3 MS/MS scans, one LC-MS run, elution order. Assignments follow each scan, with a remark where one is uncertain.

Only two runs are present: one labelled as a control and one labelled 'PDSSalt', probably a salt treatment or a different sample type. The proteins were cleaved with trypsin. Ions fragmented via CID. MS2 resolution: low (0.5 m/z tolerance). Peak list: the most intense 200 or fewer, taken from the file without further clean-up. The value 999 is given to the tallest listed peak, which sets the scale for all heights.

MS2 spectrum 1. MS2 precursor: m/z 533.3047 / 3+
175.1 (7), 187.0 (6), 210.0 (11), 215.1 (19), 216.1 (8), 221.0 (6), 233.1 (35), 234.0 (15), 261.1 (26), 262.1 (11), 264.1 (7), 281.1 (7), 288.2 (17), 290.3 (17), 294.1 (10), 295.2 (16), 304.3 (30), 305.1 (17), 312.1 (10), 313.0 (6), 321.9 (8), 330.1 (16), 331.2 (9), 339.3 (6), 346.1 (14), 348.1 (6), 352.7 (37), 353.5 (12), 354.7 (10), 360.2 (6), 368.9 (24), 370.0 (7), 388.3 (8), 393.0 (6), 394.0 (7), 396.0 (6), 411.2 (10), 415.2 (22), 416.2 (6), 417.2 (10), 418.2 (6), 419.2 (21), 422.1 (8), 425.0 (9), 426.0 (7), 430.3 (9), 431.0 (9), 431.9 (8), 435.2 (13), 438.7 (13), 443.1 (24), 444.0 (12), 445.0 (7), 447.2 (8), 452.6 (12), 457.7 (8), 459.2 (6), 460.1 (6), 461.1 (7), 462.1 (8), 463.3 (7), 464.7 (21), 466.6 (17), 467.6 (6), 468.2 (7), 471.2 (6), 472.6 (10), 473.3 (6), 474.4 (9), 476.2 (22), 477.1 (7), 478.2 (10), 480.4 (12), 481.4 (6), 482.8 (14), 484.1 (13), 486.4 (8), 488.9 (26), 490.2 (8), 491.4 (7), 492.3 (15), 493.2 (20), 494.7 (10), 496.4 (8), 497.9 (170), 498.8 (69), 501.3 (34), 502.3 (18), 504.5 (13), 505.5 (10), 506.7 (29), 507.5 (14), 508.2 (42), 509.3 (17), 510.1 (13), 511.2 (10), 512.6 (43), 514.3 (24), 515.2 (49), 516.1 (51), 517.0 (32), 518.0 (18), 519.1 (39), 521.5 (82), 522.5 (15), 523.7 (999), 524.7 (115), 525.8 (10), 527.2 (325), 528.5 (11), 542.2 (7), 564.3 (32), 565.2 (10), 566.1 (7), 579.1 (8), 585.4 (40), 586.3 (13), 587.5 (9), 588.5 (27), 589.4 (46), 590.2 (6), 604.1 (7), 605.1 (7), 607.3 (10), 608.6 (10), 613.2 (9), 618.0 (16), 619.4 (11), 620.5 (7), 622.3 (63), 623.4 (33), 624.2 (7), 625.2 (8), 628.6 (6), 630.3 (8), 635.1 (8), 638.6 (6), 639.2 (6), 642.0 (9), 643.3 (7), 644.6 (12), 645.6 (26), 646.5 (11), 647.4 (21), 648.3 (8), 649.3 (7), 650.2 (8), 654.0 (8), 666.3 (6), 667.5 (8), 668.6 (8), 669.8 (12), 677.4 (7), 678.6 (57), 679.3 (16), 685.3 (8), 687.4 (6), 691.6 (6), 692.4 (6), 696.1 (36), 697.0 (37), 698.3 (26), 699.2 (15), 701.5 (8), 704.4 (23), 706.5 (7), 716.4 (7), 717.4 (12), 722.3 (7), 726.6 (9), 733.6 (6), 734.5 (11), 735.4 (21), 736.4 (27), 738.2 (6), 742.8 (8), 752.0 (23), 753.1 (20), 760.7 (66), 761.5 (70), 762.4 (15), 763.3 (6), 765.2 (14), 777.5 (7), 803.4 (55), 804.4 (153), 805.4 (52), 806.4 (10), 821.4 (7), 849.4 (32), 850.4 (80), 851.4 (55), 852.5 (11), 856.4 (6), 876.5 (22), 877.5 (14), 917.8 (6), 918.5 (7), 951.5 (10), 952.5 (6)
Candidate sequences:
1. QLSVVRPIPNFGGGR via the M+1 peak	moderate
Matched peaks: y7++ (352.7); y5 (493.2); y11++ (585.4); y13++ (678.6); y7 (704.4)

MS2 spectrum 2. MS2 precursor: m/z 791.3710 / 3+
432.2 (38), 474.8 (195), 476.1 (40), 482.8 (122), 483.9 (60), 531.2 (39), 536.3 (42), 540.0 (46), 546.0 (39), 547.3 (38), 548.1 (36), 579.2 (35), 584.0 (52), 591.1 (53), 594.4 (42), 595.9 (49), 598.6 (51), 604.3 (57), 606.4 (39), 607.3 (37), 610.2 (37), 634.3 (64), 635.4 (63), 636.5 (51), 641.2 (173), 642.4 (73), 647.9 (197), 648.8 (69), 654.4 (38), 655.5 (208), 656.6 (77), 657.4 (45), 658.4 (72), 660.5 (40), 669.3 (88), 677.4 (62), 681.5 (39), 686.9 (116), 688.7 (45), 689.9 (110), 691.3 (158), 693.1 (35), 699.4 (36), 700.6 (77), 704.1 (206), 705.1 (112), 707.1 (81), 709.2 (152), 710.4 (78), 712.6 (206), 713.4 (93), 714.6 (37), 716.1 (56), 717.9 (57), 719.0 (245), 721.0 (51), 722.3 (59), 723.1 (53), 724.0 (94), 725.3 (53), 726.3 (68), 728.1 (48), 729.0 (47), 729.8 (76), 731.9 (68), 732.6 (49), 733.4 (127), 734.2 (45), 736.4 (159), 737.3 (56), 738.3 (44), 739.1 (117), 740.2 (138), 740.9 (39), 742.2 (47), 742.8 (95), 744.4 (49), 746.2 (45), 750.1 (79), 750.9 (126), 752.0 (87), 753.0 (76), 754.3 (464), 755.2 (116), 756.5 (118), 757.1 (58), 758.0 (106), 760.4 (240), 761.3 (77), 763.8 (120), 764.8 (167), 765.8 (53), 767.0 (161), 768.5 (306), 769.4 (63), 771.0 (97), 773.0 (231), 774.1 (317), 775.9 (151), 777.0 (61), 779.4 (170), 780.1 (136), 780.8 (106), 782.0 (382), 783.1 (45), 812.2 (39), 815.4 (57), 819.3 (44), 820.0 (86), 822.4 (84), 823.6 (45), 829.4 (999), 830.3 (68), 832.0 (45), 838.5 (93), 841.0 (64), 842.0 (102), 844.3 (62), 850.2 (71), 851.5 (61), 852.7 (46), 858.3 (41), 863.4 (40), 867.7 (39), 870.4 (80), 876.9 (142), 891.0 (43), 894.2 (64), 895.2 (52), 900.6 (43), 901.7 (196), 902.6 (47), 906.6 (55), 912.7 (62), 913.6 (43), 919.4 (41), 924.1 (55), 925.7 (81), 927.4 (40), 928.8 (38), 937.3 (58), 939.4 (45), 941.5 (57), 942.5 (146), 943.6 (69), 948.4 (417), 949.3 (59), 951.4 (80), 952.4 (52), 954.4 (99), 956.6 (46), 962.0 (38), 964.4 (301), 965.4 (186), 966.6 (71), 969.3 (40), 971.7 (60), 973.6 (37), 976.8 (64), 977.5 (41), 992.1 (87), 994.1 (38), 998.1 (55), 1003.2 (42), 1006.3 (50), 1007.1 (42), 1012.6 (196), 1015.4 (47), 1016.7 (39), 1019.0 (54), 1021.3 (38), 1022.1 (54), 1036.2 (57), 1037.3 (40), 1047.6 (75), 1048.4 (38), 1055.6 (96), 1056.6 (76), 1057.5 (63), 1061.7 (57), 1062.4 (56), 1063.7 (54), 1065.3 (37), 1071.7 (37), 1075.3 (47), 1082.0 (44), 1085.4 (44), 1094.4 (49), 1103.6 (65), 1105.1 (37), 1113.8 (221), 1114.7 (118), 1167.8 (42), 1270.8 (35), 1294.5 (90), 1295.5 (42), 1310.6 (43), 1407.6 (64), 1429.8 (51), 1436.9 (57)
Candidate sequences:
1. FLQMSDDNPFVIPEM[Oxidation]DSTLR via the M+1 peak	weak
Matched peaks: y8++ (482.8); b11++ (647.9); b6 (722.3); b16++ (948.4); b8 (951.4); b8 isotope (952.4); y8 (964.4); y8 isotope (965.4); y17++ or b17++ (992.1); b11 (1294.5); b11 isotope (1295.5); b12 (1407.6)

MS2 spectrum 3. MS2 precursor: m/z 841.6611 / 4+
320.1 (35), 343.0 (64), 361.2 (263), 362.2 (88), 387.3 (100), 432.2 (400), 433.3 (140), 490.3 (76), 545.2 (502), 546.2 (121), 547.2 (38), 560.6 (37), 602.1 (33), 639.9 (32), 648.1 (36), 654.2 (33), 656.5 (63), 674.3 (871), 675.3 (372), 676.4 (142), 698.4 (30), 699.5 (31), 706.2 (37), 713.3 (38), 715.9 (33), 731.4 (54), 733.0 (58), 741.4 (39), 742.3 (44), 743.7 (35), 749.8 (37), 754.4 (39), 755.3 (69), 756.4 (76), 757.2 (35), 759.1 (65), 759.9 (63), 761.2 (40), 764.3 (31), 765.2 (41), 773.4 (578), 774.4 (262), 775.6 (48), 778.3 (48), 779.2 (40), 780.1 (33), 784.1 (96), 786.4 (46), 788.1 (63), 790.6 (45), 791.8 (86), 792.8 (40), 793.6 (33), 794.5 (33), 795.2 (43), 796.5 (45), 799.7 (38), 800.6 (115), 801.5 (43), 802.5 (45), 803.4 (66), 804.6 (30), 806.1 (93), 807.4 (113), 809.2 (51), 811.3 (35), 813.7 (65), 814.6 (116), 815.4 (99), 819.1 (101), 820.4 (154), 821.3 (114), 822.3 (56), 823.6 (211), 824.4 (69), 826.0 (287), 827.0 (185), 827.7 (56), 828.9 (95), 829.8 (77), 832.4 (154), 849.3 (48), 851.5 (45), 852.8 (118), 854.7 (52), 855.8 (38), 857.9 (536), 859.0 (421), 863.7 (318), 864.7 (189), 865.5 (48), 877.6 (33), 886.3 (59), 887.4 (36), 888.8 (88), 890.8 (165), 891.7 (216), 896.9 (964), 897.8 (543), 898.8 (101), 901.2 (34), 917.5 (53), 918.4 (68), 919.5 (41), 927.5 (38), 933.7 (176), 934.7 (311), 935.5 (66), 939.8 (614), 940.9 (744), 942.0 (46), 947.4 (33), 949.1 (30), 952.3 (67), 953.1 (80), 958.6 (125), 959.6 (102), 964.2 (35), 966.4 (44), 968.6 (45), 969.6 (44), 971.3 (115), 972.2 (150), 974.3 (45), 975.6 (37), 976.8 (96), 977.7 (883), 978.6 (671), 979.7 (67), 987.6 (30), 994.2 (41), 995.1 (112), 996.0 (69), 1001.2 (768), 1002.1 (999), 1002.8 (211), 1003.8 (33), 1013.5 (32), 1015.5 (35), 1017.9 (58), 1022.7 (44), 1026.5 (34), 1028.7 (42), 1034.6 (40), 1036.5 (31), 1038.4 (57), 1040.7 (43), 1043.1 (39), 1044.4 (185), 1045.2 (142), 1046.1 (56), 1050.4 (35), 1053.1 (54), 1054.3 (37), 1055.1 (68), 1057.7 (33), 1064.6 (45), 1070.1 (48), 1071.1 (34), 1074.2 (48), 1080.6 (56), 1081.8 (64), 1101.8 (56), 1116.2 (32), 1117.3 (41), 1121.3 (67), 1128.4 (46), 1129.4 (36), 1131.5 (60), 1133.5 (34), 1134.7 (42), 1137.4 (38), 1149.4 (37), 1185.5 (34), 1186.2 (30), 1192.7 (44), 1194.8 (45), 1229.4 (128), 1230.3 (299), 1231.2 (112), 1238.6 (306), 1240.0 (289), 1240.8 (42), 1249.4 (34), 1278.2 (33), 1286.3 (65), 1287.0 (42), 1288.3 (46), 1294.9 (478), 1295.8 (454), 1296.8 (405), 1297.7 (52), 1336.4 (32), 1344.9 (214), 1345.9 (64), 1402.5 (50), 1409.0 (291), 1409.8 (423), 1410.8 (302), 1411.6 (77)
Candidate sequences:
1. VGYIGPPADFNYDTWHLGTGPDTLVEIAEGR via the M+3 peak	strong
Matched peaks: b3 (320.1); y3 (361.2); y3 isotope (362.2); y7++ (387.3); y4 (432.2); b5 (490.3); y5 (545.2); y5 isotope (546.2); y6 (674.3); y6 isotope (675.3); y7 (773.4); y7 isotope (774.4); y18++ or y27+++ (976.8); y9 (987.6); b18++ (1002.8); b11 (1131.5); b24++ (1294.9); b26++ (1409.0)